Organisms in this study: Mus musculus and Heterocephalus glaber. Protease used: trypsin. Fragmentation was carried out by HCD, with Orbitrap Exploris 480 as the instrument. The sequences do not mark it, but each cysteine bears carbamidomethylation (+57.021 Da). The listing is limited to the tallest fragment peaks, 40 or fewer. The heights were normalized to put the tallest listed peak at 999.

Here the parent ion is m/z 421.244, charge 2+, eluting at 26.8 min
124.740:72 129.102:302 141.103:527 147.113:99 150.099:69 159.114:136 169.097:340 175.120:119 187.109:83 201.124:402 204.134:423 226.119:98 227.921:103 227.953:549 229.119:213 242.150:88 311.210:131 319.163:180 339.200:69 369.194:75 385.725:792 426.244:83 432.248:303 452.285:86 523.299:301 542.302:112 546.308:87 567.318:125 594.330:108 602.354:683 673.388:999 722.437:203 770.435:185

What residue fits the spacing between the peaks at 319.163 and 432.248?
With a residue mass of 113.084, leucine or isoleucine (L/I) matches the gap of 113.085.

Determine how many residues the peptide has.
Length: 9 residues.

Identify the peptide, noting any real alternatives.
APAGILDGK
Estimated confidence: firm, 99%
Lower-ranked matches: nothing close

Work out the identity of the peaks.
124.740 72 unknown
129.102 302 y1-H2O
141.103 527 a2
147.113 99 y1
150.099 69 unknown
159.114 136 unknown
169.097 340 b2
175.120 119 unknown
187.109 83 y2-NH3
201.124 402 internal-LD-CO
204.134 423 y2
226.119 98 internal-PAG
227.921 103 unknown
227.953 549 unknown
229.119 213 internal-LD
242.150 88 internal-AGI
311.210 131 unknown
319.163 180 y3
339.200 69 unknown
369.194 75 unknown
385.725 792 y8^2+
426.244 83 unknown
432.248 303 y4
452.285 86 internal-PAGIL
523.299 301 unknown
542.302 112 unknown
546.308 87 unknown
567.318 125 internal-PAGILD
594.330 108 unknown
602.354 683 y6
673.388 999 y7
722.437 203 unknown
770.435 185 y8

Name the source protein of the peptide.
C-1-tetrahydrofolate synthase, cytoplasmic (MTHFD1, A0A0P6K8T9, Heterocephalus glaber), residues 2 to 10.

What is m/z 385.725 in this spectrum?
The peak at m/z 385.725 is the ion y8^2+, which here means the last 8 residues (PAGILDGK), charge 2+.